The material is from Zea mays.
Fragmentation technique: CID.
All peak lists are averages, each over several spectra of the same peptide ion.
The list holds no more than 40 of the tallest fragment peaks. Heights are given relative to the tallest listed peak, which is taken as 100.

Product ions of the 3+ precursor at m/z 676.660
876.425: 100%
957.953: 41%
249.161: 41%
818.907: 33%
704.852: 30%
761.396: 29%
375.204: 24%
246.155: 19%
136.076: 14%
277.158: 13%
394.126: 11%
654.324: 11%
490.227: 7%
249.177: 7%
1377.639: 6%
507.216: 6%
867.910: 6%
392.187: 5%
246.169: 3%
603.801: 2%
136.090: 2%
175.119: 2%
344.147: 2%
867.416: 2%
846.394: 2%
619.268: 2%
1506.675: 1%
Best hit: LYDDLTTGFRNLEDEAR [very strong, 99%]
Modifications: none; Formula: C87H134N24O32; Calculated monoisotopic mass: 2026.9596 Da; Matched intensity: 95%; Protein: V-type proton ATPase catalytic subunit A (P49087); Residues: 545-561
Ion assignments: 136.08 [imm Y]; 175.12 [y1]; 246.16 [y2]; 249.16 [a2]; 277.16 [b2]; 344.15 [int DDL]; 375.20 [y3]; 392.19 [b3]; 394.13 [int YDD]; 490.23 [y4]; 507.22 [b4]; 603.80 [y10²⁺]; 619.27 [y5]; 654.32 [y11²⁺]; 704.85 [y12²⁺]; 761.40 [y13²⁺]; 818.91 [y14²⁺]; 846.39 [y7]; 867.42 [y15-H2O²⁺]; 867.91 [y15-NH3²⁺]; 876.43 [y15²⁺]; 957.95 [y16²⁺]